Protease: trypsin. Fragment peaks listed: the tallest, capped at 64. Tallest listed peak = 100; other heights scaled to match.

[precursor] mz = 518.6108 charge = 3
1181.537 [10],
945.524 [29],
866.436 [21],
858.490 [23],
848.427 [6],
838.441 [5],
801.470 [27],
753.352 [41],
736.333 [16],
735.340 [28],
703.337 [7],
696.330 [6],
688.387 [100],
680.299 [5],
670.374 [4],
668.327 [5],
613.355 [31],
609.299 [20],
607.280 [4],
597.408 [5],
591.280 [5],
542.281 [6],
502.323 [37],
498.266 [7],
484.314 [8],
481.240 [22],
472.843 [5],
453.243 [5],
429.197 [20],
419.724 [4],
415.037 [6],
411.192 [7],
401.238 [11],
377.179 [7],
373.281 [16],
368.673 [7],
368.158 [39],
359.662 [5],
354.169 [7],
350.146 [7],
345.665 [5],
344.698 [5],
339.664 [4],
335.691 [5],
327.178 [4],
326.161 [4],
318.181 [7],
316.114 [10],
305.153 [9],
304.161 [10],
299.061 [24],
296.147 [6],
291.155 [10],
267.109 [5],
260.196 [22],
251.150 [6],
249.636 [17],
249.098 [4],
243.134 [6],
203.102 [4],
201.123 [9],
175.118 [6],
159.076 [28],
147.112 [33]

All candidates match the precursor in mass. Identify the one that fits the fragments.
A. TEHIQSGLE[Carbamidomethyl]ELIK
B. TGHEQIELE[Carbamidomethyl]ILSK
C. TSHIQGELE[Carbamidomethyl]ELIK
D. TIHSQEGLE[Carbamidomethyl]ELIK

TEHIQSGLE[Carbamidomethyl]ELIK, option A.

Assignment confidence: high
Marked peaks:
ion	m/z
y1	147.112
a2	203.102
internal EL	243.134
internal EH-H2O	249.098
internal HI	251.150
y2	260.196
internal EH	267.109
b5-H2O++	296.147
b5++	305.153
internal E[Carbamidomethyl]E	316.114
y5-H2O++	335.691
b6-H2O++	339.664
y5++	344.698
b3-H2O	350.146
b3	368.158
y3	373.281
b7++	377.179
y6++	401.238
internal LE[Carbamidomethyl]E	429.197
a4	453.243
b4	481.240
y4-H2O	484.314
y4	502.323
internal LE[Carbamidomethyl]EL	542.281
b10++	591.280
b5	609.299
y5-H2O	670.374
y5	688.387
b6	696.330
b7-H2O	735.340
b7	753.352
y6	801.470
a8	838.441
b8-H2O	848.427
y7	858.490
b8	866.436
y8	945.524
b10	1181.537